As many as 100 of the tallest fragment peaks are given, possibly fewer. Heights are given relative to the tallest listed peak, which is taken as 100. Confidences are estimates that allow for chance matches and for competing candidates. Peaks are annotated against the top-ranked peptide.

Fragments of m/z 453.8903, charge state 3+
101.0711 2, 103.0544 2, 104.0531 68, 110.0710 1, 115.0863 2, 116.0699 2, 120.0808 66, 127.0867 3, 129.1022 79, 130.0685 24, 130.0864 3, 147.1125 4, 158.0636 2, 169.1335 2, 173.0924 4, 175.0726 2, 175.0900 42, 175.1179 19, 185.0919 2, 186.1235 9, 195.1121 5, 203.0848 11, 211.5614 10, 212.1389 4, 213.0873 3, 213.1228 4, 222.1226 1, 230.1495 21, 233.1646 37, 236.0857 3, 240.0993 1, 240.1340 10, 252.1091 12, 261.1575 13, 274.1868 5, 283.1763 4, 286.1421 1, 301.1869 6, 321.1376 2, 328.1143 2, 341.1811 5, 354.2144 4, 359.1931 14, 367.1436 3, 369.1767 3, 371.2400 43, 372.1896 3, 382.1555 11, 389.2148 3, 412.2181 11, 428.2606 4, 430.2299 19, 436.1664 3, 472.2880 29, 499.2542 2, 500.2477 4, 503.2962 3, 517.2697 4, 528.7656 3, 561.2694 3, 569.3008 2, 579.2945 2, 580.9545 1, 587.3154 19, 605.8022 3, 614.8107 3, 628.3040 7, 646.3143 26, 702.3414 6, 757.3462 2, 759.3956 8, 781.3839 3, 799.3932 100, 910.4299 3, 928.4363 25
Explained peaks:
- y1 +R, 175.12
- y2 +V, 274.19
- y3 +P, 371.24
- y3²⁺, 186.12
- y4 +T, 472.29
- y5 +D, 587.32
- y6 +D, 702.34
- y7 +P, 799.39
- y8 +E, 928.44
- y9²⁺ +K, 528.77
- y10²⁺ +T, 579.29
- y11²⁺ +A, 614.81
- b2 +MA, 203.08
- b5 +TKE, 561.27
- y3-NH3, 354.21
- y5-H2O, 569.30
- y7-H2O, 781.38
- y8-H2O, 910.43
- y11-H2O²⁺, 605.80
- a2, 175.09
- internal AT, 173.09
- internal PD-CO, 185.09
- internal TK-H2O, 212.14
- internal PD, 213.09
- internal TK, 230.15
- internal ATK-H2O, 283.18
- internal ATK, 301.19
- internal PDD, 328.11
- internal TKE-H2O, 341.18
- internal TKE, 359.19
- internal ATKE, 430.23
- M immonium, 104.05
Suggested sequence: MATKEPDDTPVR
Estimated confidence: 99%
Calculated monoisotopic mass: 1358.6500 Da | Intensity explained: 55% | Bond coverage: 11 of 11 | Protein: DEAD-box ATP-dependent RNA helicase CshA (cshA, P96614) | Location: 422-433 | Protein's organism: Bacillus subtilis | Observed mass: 1358.649 Da

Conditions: Source organism: Bacillus subtilis subsp. subtilis str. 168. Conditions of this sample: strain: 168. Digestion protease: trypsin. Instrument: Q Exactive.